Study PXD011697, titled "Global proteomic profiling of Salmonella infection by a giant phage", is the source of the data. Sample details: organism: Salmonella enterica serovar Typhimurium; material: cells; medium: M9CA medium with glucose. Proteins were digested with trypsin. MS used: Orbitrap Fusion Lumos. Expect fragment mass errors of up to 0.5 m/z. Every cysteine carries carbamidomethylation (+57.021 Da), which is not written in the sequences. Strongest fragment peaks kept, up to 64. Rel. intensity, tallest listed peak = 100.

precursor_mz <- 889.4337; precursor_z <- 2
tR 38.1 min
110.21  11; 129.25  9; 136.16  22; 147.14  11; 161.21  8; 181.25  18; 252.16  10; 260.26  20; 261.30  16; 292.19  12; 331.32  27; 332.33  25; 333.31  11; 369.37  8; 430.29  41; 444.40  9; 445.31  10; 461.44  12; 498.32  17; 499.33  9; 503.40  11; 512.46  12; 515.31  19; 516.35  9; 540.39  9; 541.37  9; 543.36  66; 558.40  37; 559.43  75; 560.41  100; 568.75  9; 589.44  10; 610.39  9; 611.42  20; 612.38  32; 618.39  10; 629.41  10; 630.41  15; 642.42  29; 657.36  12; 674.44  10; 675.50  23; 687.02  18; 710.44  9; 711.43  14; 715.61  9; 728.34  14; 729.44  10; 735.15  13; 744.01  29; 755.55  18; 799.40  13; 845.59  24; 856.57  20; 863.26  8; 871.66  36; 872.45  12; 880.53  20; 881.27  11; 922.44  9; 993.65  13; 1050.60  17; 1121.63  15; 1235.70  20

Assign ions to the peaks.
imm H (110.21); y1-H2O (129.25); y1 (147.14); b2 (292.19); b3-H2O (331.32); y3 (333.31); y4 (430.29); b10++ (512.46); a5 (515.31); y5 or b5 (543.36); y12++ or b12++ (618.39); a6 (629.41); y6 (642.42); b6 (657.36); y13++ (687.02); b7-H2O (710.44); b7-NH3 (711.43); y14++ (715.61); b7 (728.34); y15++ (744.01); y7 (755.55); y8 (856.57); prec-H2O++ (880.53); b9 (922.44); y9 (993.65); y10 (1050.60); y11 (1121.63); y12 or b12 (1235.70)

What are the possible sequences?
YQGGHNAGHTLVIN[Ammonia-loss]GEK
Match confidence: 0.90

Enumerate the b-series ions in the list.
b2, b6, b7, b9 and b10.

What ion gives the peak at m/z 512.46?
The peak at m/z 512.46 is assigned to b10++, which represents the first 10 residues (YQGGHNAGHT), charge 2+.

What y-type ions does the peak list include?
y1, y3, y4, y6, y7, y8, y9, y10, y11, y13, y14 and y15.